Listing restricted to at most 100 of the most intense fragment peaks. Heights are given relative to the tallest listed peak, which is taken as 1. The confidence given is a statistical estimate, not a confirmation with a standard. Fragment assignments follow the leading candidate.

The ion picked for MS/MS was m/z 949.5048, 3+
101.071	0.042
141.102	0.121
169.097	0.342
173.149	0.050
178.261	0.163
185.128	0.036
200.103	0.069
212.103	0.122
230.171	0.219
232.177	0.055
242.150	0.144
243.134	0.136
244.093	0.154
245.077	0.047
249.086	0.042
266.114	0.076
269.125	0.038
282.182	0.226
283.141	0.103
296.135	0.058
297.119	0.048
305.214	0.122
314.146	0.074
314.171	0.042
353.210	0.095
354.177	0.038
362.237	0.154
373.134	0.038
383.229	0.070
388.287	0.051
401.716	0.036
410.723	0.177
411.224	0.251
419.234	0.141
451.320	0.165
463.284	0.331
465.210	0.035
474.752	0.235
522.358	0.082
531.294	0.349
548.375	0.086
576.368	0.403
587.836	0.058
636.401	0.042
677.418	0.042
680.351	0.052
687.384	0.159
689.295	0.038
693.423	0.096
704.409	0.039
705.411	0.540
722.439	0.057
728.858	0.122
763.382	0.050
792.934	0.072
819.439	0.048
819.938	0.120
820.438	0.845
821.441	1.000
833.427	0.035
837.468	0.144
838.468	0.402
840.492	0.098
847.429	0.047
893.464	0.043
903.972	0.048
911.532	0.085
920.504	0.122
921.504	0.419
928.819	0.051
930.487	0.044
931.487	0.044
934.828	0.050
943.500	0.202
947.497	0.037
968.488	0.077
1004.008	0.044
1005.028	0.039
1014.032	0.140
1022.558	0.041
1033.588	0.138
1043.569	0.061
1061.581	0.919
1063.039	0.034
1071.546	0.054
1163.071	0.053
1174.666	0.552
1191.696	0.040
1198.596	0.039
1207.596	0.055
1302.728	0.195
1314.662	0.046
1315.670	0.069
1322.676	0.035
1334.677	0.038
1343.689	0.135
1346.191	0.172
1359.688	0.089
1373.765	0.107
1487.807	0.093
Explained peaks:
451.320: y1 +K[TMTpro]
522.358: y2 +A
636.401: y3 +N
693.423: y4 +G
840.492: y5 +F
911.532: y6 +A
680.351: y10++
893.464: y14++
1014.032: y16++ +QI
1071.546: y17++ +D
362.237: b1 +[TMTpro]-G
463.284: b2 +T
576.368: b3 +L
705.411: b4 +E
820.438: b5 +D
1061.581: b7 +QI
1174.666: b8 +I
1302.728: b9 +Q
1373.765: b10 +A
1487.807: b11 +N
728.858: y11-NH3++
1005.028: y16-H2O++
1063.039: y17-NH3++
930.487: b6-H2O
1043.569: b7-H2O
548.375: a3
677.418: a4
1033.588: a7
943.500: prec-H2O+++
141.102: int. PA-CO
169.097: int. PA
185.128: int. AL
200.103: int. QA
212.103: int. NP
242.150: int. QI
243.134: int. LE
244.093: int. DQ
245.077: int. ED
282.182: int. PAL
283.141: int. ANP
314.146: int. QAN
354.177: int. ANPA
373.134: int. EDQ
101.071: imm(Q)
305.214: whole tag
931.487: b6-H2O iso1
Rank 1: [TMTpro]-GTLEDQIIQANPALEAFGNAK[TMTpro], carrying a potassium ion in place of a proton (+37.956 Da) at an undetermined site [highly likely, 90%]
Observed mass: 2845.493 Da

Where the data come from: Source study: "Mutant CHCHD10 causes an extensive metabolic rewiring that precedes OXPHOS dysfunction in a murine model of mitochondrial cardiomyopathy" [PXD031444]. The sample comes from Mus musculus. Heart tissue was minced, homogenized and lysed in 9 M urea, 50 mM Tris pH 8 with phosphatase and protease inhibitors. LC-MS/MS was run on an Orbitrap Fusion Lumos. The proteins were cleaved with trypsin. For these measurements the instrument was Orbitrap Fusion Lumos and fragmentation was done by HCD.